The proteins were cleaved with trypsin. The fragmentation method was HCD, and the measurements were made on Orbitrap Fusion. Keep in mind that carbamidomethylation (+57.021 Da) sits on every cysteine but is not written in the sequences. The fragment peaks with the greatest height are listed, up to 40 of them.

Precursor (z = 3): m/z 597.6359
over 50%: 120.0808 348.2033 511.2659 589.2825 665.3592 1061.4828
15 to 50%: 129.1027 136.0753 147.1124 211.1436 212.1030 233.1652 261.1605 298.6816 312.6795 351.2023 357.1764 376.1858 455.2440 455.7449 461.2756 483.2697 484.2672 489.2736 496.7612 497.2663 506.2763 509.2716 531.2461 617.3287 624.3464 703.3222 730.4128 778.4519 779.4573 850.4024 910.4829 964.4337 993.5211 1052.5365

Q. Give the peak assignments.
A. imm(F) (120.08) | y5 (589.28) | y9 (1061.48) | b3 (376.19) | y9(2+) (531.25) | a2 (233.17) | y6 (703.32) | b6 (730.41) | b5 (617.33) | int DLQ (357.18) | y8 (964.43) | y1-H2O (129.10) | y1 (147.11) | b4 (489.27) | a4 (461.28) | b2 (261.16) | y7 (850.40)

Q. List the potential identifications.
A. IFDLQLPNFNPSEEK, probability 0.99

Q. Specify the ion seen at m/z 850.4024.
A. The ion observed at m/z 850.4024 is y7. It represents the last 7 residues (FNPSEEK), charge 1+.